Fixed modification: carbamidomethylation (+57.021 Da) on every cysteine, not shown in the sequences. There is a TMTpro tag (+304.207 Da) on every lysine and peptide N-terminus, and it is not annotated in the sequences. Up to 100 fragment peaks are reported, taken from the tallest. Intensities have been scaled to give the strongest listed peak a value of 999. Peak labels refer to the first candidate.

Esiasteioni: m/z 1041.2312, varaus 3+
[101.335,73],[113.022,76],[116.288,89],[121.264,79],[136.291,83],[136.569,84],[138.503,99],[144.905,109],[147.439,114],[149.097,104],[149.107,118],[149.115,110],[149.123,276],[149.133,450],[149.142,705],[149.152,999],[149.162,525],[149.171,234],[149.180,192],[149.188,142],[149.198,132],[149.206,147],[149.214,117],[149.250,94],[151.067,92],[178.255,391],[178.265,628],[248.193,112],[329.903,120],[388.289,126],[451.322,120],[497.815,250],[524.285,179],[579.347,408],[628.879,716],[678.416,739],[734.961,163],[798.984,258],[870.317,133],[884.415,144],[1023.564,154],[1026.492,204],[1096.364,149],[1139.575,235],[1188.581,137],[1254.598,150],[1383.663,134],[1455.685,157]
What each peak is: 524.285 = y4 | 884.415 = y8 | 1026.492 = y10 | 1139.575 = y11 | 1254.598 = y12 | 497.815 = b3^2 | 579.347 = b4^2 | 628.879 = b5^2 | 678.416 = b6^2 | 734.961 = b7^2 | 798.984 = b8^2
Best hit: KQEYVVIQAAEDLAATSGDSVYR 0.99
Modifications: only the fixed ones; Monoisotopic mass: 3120.6588 Da; Mass error: +4.1 ppm; Intensity explained: 31%; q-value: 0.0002; Organism: Mus musculus; Observed mass: 3120.672 Da; Order taken from the database: K1-E3, A9-E11, T16-D19, S20-R23

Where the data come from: Material from Mus musculus was analysed. Conditions of this sample: material: heart. Protease: trypsin. Instrument: Orbitrap Fusion Lumos, HCD.